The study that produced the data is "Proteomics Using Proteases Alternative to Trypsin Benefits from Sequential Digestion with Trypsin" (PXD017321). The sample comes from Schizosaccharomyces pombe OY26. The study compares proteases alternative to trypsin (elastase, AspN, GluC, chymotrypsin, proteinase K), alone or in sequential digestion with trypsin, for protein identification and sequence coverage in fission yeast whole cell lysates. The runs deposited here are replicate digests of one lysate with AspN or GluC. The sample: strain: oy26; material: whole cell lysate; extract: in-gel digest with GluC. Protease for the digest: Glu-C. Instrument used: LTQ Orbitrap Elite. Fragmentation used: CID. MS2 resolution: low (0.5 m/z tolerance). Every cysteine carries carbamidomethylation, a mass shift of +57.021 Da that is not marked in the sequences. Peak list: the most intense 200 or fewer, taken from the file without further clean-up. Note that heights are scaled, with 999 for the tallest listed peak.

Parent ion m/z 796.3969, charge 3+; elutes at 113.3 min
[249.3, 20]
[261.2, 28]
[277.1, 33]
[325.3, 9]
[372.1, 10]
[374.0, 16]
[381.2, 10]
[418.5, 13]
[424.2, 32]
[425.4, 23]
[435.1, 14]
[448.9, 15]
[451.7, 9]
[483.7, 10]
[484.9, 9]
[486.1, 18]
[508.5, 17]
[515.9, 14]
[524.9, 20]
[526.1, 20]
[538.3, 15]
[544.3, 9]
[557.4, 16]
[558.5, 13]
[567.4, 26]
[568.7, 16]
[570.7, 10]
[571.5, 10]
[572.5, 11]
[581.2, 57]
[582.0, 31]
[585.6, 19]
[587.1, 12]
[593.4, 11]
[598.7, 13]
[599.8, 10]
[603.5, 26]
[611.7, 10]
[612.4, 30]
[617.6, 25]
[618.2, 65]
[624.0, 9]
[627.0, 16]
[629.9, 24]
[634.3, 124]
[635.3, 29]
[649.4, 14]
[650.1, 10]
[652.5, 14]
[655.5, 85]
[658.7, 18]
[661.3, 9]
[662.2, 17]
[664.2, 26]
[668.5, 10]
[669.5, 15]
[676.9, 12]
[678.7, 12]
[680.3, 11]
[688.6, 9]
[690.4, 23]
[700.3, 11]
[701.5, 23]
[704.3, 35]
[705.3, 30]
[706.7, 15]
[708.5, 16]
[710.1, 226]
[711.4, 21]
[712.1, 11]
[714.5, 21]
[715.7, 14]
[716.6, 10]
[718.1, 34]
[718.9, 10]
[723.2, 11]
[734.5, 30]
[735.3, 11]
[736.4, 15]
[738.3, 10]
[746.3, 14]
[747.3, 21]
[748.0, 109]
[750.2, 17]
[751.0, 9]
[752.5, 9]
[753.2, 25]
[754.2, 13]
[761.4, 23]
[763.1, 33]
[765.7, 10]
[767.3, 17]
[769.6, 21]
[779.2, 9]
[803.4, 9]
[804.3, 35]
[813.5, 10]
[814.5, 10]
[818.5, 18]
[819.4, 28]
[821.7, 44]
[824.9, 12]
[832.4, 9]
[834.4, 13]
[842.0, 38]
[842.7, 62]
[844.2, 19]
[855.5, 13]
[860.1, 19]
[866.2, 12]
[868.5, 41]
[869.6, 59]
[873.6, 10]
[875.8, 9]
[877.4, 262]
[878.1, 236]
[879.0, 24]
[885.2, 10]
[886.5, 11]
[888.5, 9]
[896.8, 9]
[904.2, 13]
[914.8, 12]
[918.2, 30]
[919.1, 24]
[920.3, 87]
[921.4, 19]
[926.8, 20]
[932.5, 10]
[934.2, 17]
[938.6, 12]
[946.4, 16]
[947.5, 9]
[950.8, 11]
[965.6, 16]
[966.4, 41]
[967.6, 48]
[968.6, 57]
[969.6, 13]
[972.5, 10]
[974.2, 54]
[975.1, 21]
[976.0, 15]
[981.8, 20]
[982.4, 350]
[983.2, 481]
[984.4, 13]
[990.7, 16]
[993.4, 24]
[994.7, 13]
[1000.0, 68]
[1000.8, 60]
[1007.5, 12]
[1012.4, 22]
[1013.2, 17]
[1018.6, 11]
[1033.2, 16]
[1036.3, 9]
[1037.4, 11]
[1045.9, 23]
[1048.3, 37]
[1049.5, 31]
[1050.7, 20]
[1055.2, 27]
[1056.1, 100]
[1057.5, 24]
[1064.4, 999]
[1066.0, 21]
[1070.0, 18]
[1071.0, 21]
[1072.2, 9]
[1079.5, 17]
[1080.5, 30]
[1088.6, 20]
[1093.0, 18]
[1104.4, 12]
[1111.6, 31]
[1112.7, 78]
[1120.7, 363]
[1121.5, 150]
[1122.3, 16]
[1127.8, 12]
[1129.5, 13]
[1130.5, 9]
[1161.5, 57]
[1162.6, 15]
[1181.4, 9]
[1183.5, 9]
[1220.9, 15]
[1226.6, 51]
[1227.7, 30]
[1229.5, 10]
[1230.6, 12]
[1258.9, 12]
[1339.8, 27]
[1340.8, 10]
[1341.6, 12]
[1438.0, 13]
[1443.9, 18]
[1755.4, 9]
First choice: MVCQSTNVKIPYFNAPIYLE [almost certain, 99%]
Formula: C109H167N25O31S2 | Calculated monoisotopic mass: 2386.1701 Da | Error: -0.5 ppm | Matched intensity: 38% | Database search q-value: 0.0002 | Precursor neutral mass: 2386.169 Da
Peak identities: 261.2 y2 | 424.2 y3 | 524.9 b9 2+ | 581.2 b10 2+ | 629.9 b11 2+ | 634.3 y5 | 635.3 y5 13C | 711.4 b12 2+ | 734.5 y12 2+ | 804.3 b7-NH3 | 819.4 y7 | 842.0 b14 2+ | 877.4 b15 2+ | 920.3 b8 | 921.4 b8 13C | 966.4 y8 | 982.4 b17 2+ | 1064.4 b18 2+ | 1120.7 b19 2+ | 1161.5 b10 | 1162.6 b10 13C | 1226.6 y10 | 1227.7 y10 13C | 1339.8 y11 | 1340.8 y11 13C